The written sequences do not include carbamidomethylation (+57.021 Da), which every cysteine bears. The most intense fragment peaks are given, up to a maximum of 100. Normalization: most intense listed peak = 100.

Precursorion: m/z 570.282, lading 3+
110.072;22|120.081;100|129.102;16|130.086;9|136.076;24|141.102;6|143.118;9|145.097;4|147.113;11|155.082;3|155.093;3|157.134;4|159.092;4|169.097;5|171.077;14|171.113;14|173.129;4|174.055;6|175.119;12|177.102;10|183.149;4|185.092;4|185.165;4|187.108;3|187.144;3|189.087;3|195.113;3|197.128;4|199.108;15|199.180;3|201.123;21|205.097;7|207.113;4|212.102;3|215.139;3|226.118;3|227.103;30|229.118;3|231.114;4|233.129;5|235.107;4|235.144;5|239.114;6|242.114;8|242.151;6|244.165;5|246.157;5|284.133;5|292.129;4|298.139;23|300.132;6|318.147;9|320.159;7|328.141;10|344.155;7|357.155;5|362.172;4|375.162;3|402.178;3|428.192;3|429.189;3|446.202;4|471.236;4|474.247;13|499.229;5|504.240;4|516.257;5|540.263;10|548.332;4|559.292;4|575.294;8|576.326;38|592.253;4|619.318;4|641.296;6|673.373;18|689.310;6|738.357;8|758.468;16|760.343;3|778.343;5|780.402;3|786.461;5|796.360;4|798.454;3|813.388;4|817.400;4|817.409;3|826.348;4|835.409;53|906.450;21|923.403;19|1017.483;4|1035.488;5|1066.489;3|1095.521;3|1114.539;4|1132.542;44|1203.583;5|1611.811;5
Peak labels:
| m/z | ion |
|---|---|
| 147.11 | y1 |
| 169.10 | y2++ |
| 474.25 | y3 |
| 575.29 | y4 |
| 738.36 | y5 |
| 835.41 | y6 |
| 906.45 | y7 |
| 1035.49 | y8 |
| 1132.54 | y9 |
| 1203.58 | y10 |
| 171.11 | b2 |
| 129.10 | y1-H2O |
| 130.09 | y1-NH3 |
| 320.16 | y2-NH3 |
| 817.40 | y6-H2O |
| 1017.48 | y8-H2O |
| 1114.54 | y9-H2O |
| 559.29 | b6-H2O |
| 143.12 | a2 |
| 171.08 | internal ST-H2O |
| 177.10 | internal GF-CO |
| 189.09 | internal ST |
| 199.11 | internal PE-CO |
| 205.10 | internal GF |
| 207.11 | internal FS-CO |
| 227.10 | internal PE |
| 235.11 | internal FS |
| 239.11 | internal TH |
| 292.13 | internal GFS |
| 298.14 | internal APE |
| 328.14 | internal HW(+3.99) |
| 362.17 | internal PYT |
| 402.18 | internal YTH |
| 429.19 | internal THW(+3.99) |
| 499.23 | internal PYTH |
| 592.25 | internal YTHW(+3.99) |
| 110.07 | immonium H |
| 120.08 | immonium F |
| 136.08 | immonium Y |
| 159.09 | immonium W |
Leading candidate: LGFSTAPEAPYTHW(+3.99)K
Estimated confidence: probable
Measured neutral mass: 1707.824 Da
Order not shown by the fragments: L1-G2, F3-T5

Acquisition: Organisms in this study: Spodoptera frugiperda and Trichoplusia ni. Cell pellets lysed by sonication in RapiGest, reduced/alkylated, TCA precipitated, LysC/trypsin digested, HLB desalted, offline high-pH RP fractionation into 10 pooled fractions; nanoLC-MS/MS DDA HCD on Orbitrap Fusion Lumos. Experimental condition: strain: Sf21; material: cells; extract: tryptic peptides, high pH reversed-phase prefractionated; method: MaxQuant Andromeda peak list, HCD FTMS. Digestion: trypsin. Processing: isotope clusters collapsed and converted to charge 1; other peaks left as measured.